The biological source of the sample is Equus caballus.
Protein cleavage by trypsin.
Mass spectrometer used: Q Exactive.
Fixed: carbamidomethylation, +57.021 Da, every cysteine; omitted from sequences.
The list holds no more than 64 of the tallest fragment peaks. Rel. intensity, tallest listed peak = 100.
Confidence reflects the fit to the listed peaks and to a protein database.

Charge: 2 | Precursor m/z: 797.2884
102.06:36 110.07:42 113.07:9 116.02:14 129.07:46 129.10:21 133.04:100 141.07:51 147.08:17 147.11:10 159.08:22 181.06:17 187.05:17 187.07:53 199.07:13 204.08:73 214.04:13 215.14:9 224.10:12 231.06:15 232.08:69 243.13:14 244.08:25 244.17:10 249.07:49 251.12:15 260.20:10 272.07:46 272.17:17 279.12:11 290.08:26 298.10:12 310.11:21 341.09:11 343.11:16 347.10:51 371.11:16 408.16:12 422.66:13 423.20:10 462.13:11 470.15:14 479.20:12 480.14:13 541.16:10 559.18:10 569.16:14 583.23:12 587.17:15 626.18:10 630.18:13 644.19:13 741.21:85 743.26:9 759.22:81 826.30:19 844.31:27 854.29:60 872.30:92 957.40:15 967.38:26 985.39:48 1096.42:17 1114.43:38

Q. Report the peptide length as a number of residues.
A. It contains 13 residues.

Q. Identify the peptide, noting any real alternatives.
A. {"ECCHGDLLECADD": "99%"}

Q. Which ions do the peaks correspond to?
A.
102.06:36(a1) 110.07:42(imm. H) 113.07:9(?) 116.02:14(?) 129.07:46(?) 129.10:21(?) 133.04:100(imm. C(cam)) 141.07:51(?) 147.08:17(?) 147.11:10(?) 159.08:22(int AD-CO) 181.06:17(?) 187.05:17(?) 187.07:53(int AD) 199.07:13(?) 204.08:73(int CA-CO) 214.04:13(?) 215.14:9(int LE-CO) 224.10:12(?) 231.06:15(y2-H2O) 232.08:69(int CA) 243.13:14(int LE) 244.08:25(?) 244.17:10(?) 249.07:49(y2) 251.12:15(?) 260.20:10(?) 272.07:46(b2-H2O) 272.17:17(?) 279.12:11(?) 290.08:26(b2) 298.10:12(int CH) 310.11:21(int HGD) 341.09:11(?) 343.11:16(?) 347.10:51(int CAD) 371.11:16(b6-H2O++) 408.16:12(?) 422.66:13(?) 423.20:10(int HGDL) 462.13:11(y4-H2O) 470.15:14(int CHGD) 479.20:12(?) 480.14:13(y4) 541.16:10(?) 559.18:10(a4) 569.16:14(b4-H2O) 583.23:12(?) 587.17:15(b4) 626.18:10(b5-H2O) 630.18:13(?) 644.19:13(b5) 741.21:85(b6-H2O) 743.26:9(?) 759.22:81(b6) 826.30:19(?) 844.31:27(a7) 854.29:60(b7-H2O) 872.30:92(b7) 957.40:15(a8) 967.38:26(b8-H2O) 985.39:48(b8) 1096.42:17(b9-H2O) 1114.43:38(b9)